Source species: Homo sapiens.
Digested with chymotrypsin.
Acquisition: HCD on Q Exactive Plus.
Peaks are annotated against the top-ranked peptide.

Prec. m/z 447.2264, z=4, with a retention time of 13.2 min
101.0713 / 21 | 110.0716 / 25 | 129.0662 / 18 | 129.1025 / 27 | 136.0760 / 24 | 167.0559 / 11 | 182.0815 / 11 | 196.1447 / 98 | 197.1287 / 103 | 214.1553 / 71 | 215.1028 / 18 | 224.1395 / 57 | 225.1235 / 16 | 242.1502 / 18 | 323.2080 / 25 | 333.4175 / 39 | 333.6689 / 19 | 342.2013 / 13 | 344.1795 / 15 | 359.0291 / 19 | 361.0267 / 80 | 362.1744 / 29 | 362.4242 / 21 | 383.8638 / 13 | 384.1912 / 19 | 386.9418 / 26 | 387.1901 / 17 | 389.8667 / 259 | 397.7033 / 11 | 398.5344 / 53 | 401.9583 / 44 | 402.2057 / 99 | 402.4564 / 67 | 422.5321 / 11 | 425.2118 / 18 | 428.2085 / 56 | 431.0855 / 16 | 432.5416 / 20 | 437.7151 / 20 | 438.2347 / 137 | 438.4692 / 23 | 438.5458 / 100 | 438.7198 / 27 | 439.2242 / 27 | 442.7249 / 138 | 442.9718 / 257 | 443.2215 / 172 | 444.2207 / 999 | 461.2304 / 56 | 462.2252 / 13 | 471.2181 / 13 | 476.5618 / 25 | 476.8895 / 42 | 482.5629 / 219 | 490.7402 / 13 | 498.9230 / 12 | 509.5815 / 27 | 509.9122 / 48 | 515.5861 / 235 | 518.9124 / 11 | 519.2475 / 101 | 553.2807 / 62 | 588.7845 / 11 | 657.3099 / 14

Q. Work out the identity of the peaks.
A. 182.0815 is y1 | 425.2118 is y3 | 462.2252 is y10++ | 490.7402 is y11++ | 519.2475 is y12++ | 398.5344 is y13+++ | 444.2207 is y14+++ | 482.5629 is y15+++ | 362.1744 is y15++++ | 515.5861 is y16+++ | 386.9418 is y16++++ | 553.2807 is y17+++ | 242.1502 is b2 | 588.7845 is y13-NH3++ | 657.3099 is y14-NH3++ | 224.1395 is b2-H2O | 225.1235 is b2-NH3 | 323.2080 is b3-H2O | 438.2347 is b4-H2O | 101.0713 is a1 | 214.1553 is a2 | 442.7249 is prec-H2O++++ | 442.9718 is prec-NH3++++ | 215.1028 is int VD | 110.0716 is immonium H | 136.0760 is immonium Y | 362.4242 is y15++++ 13C | 387.1901 is y16++++ 13C | 443.2215 is prec-NH3++++ 13C

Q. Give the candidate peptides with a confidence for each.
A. QLVDHRGGGGGGGGRSRY (99%)